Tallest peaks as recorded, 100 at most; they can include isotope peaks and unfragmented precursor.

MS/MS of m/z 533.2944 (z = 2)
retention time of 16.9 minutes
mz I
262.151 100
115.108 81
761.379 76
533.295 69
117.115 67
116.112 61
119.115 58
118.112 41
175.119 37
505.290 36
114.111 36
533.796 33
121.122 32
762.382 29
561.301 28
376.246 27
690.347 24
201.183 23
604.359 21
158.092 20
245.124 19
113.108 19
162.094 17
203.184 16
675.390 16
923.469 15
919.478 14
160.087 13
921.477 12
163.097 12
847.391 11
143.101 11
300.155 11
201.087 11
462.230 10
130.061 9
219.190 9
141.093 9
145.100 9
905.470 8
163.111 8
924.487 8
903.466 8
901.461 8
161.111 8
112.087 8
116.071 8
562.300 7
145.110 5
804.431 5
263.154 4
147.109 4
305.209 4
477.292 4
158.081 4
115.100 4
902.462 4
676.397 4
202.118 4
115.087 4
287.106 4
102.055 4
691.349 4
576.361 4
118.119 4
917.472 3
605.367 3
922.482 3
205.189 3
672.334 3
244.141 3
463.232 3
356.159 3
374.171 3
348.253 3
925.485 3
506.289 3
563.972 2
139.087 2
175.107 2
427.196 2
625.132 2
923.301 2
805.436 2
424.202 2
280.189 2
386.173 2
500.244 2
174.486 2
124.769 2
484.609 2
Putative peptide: [+304.2054]-AEVAESR (99%)
PTMs: an iTRAQ 8-plex tag on the N-terminus; Calculated monoisotopic mass: 1064.5769 Da; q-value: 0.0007; Stretches of unproven order: none
Fragment ions:
Imm-E 102.055
Imm-R-NH3 112.087
tag reporter 113.108
tag reporter 114.111
tag reporter 115.108
tag reporter 116.112
tag reporter 117.115
tag reporter 118.112
tag reporter 118.119
tag reporter 119.115
tag reporter 121.122
y1-NH3 158.092
y1 175.119
internal AE 201.087
y2-H2O 244.141
y2-NH3 245.124
y2 262.151
y2 13C 263.154
internal EVA 300.155
whole tag 305.209
a1 348.253
y3-NH3 374.171
b1 376.246
y4 462.230
y4 13C 463.232
a2 477.292
b2 505.290
b2 13C 506.289
parent^2 533.295
parent^2 13C 533.796
y5 561.301
y5 13C 562.300
a3 576.361
b3 604.359
b3 13C 605.367
y6-H2O 672.334
b4 675.390
b4 13C 676.397
y6 690.347
y6 13C 691.349
b5 804.431
b5 13C 805.436

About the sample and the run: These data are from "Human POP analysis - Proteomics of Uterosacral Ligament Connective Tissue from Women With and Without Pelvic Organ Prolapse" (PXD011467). Organism: Homo sapiens. Recorded for this sample: material: uterosacral ligament connective tissue. Peptides were produced with trypsin as the protease. MS instrument: Q Exactive.